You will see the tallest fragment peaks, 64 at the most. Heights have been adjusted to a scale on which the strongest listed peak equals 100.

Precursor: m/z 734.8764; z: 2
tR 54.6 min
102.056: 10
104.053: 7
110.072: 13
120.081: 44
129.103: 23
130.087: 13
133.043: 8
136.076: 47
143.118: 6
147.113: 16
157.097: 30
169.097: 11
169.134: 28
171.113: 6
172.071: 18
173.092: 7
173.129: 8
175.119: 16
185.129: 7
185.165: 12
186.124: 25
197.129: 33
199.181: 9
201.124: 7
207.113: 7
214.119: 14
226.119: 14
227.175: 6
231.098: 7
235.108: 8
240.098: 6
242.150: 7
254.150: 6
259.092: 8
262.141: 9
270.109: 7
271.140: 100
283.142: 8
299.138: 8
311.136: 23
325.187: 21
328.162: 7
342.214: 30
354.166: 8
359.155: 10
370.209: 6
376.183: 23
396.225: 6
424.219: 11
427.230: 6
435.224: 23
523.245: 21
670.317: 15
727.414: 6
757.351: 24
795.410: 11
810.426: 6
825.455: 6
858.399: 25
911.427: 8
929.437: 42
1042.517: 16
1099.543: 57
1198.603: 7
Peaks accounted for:
147.113: y1 +K
262.141: y2 +D
376.183: y3 +N
670.317: y5 +FF
757.351: y6 +S
858.399: y7 +T
929.437: y8 +A
1042.517: y9 +L
1099.543: y10 +G
1198.603: y11 +V
157.097: b2 +VG
271.140: b3 +N
370.209: b4 +V
427.230: b5 +G
130.087: y1-NH3
359.155: y3-NH3
911.427: y8-H2O
129.103: a2
342.214: a4
143.118: int(GL-CO)
171.113: int(GL)
172.071: int(GN)
173.092: int(AT)
185.129: int(LA)
186.124: int(NV-CO)
207.113: int(SF-CO)
214.119: int(NV)
235.108: int(SF)
242.150: int(GLA)
328.162: int(GNVG)
120.081: imm. F
Suggested sequence: VGNVGLATSFFNDK
Confidence in the match: high
PTMs: none | Molecular formula: C66H101N17O21 | Precursor error: +1.7 ppm | Intensity explained: 59% | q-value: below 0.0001 | Measured neutral mass: 1467.738 Da

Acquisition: Protein digestion was performed with trypsin. Fragmentation was carried out by HCD.